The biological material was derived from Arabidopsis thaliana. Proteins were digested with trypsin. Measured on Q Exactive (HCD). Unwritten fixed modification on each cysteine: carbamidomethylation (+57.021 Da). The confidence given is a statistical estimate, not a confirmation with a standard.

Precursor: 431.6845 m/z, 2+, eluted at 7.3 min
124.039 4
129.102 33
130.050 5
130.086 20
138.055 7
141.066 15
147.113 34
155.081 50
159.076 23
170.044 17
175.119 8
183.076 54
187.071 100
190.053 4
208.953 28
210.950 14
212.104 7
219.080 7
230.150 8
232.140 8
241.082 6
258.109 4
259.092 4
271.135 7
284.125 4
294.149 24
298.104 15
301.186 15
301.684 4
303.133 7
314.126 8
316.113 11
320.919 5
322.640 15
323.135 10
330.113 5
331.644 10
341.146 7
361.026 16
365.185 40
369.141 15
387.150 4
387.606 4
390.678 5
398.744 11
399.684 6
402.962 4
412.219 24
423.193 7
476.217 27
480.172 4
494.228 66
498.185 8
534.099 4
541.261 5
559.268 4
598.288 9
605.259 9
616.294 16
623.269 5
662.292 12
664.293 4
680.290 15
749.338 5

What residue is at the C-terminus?
Lysine, written K.

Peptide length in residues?
The peptide is 8 residues long.

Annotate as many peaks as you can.
  147.113 y1+
  294.149 y2+
  365.185 y3+
  494.228 y4+
  623.269 y5+
  680.290 y6+
  183.076 b2+
  369.141 b4+
  498.185 b5+
  129.102 y1-H2O+
  130.086 y1-NH3+
  230.150 y2-CH4SO+
  301.186 y3-CH4SO+
  476.217 y4-H2O+
  559.268 y5-CH4SO+
  605.259 y5-H2O+
  303.133 y5-H2O++
  616.294 y6-CH4SO+
  331.644 y6-H2O++
  480.172 b5-H2O+
  155.081 a2+
  212.104 a3+
  341.146 a4+
  399.684 p-CH4SO++
  159.076 int GE-CO
  187.071 int GE
  219.080 int AM(+15.99)
  241.082 int EE-H2O
  258.109 int AGE
  259.092 int EE
  298.104 int GEE-H2O
  316.113 int GEE
  387.150 int AGEE

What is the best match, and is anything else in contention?
(-17.03)-QAGEEAM(+15.99)K
Confidence: 0.99
Could also be: none in contention